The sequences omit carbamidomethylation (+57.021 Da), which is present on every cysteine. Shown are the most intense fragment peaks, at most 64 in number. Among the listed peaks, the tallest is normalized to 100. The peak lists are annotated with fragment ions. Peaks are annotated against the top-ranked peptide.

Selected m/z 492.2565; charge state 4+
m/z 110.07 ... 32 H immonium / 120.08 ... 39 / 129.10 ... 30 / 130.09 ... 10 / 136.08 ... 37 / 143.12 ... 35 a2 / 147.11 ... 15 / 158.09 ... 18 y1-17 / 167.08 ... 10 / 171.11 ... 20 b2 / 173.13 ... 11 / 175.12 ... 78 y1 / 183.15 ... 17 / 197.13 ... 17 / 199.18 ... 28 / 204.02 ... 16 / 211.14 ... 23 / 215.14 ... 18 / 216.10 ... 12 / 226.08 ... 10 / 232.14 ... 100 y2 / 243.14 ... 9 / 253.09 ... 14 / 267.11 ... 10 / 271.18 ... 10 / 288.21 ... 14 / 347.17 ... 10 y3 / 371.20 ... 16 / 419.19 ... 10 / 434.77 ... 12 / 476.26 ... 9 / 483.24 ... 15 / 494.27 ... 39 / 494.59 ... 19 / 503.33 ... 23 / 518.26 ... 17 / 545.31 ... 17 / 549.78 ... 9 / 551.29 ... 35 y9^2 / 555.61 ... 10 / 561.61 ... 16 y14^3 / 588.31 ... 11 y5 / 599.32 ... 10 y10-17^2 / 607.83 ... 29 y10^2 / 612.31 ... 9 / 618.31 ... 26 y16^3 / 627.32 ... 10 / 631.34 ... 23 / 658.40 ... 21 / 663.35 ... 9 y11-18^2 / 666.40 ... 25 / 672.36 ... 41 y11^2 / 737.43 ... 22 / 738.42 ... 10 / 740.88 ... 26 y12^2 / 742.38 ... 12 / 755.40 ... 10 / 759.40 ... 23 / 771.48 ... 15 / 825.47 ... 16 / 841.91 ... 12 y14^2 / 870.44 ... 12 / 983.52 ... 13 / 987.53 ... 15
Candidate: LGLSDHEIDRLELQN[+0.9840]GR
Certainty: 0.99
Mass error: +2.7 ppm
Explained intensity: 39%
From protein: Tumor necrosis factor receptor superfamily member 1A (TNFRSF1A, P19438)
Residues: 378-394
Taxon: Homo sapiens
Measured neutral mass: 1964.997 Da

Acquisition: Organism(s): Homo sapiens. The proteins underwent trypsin digestion. Precursor fragmentation: HCD.